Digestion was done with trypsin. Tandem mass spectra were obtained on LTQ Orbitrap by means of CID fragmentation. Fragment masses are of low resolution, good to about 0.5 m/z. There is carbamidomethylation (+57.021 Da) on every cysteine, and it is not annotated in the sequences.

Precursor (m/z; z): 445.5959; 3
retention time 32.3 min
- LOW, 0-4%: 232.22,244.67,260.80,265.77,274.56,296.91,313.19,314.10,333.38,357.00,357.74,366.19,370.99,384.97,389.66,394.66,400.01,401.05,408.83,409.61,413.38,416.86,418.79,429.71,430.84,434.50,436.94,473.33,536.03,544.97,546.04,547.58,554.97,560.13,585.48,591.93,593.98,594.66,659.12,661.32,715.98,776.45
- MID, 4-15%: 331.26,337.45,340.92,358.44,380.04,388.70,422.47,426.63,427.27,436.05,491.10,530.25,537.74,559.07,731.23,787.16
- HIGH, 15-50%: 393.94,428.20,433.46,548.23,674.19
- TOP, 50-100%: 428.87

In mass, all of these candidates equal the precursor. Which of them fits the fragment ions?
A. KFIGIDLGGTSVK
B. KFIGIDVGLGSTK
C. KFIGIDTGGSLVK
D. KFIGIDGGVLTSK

A, namely KFIGIDLGGTSVK.

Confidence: 99%
Assigned peaks: 548.23: y6, 674.19: b6, 393.94: b7(2+), 428.20: b4-18, 491.10: y5, 436.05: y9-18(2+), 422.47: b8(2+), 380.04: y8-17(2+) or y8-18(2+), 331.26: y7(2+), 559.07: b5, 388.70: y8(2+), 787.16: b7, 274.56: y6(2+), 661.32: y7, 560.13: b5+i